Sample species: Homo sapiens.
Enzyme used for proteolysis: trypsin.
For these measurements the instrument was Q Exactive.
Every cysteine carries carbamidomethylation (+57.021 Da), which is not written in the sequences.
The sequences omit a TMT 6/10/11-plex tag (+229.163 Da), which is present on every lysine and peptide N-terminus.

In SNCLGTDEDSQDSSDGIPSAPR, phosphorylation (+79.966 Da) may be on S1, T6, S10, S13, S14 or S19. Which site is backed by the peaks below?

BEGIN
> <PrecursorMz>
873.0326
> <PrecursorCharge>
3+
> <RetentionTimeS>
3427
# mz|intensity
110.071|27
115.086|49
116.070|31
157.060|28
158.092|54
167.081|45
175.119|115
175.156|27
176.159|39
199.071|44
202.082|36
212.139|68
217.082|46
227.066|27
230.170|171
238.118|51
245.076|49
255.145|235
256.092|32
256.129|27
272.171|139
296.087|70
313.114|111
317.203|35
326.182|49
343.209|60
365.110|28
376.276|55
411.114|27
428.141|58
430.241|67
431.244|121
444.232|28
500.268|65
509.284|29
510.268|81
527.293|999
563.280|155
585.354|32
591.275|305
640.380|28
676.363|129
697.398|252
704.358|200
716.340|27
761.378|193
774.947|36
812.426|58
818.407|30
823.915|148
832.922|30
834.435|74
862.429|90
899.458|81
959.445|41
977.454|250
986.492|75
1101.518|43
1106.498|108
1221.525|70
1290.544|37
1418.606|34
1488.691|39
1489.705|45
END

Localized to S10: SNCLGTDEDS(+79.97)QDSSDGIPSAPR. For y10 at 986.492 and y11 at 1101.518, S10 gives a match and placement on S13 gives none. S10 accounts for b6 at 862.429, b7 at 977.454 and b8 at 1106.498, which T6 cannot do. A modification at S10 accounts for y9 at 899.458, y10 at 986.492 and y11 at 1101.518, whereas one at S14 does not.

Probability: 99%
Fragment assignments: y1-NH3 = 158.092, y1 = 175.119, int. TD-H2O = 199.071, int. TD = 217.082, int. DE-H2O = 227.066, whole tag = 230.170, int. PSA-H2O = 238.118, int. DE = 245.076, y2-NH3 = 255.145, int. PSA = 256.129, y2 = 272.171, b1 = 317.203, y3-NH3 = 326.182, y3 = 343.209, y4 = 430.241, b2 = 431.244, y5-H2O = 509.284, y5-NH3 = 510.268, y5 = 527.293, a3 = 563.280, b3 = 591.275, y6 = 640.380, a4 = 676.363, y7 = 697.398, b4 = 704.358, b5 = 761.378, y8 = 812.426, a6 = 834.435, b6 = 862.429, y9 = 899.458, b7-H2O = 959.445, b7 = 977.454, y10 = 986.492, y11 = 1101.518, b8 = 1106.498, b9 = 1221.525, b10-H3PO4 = 1290.544, b11-H3PO4 = 1418.606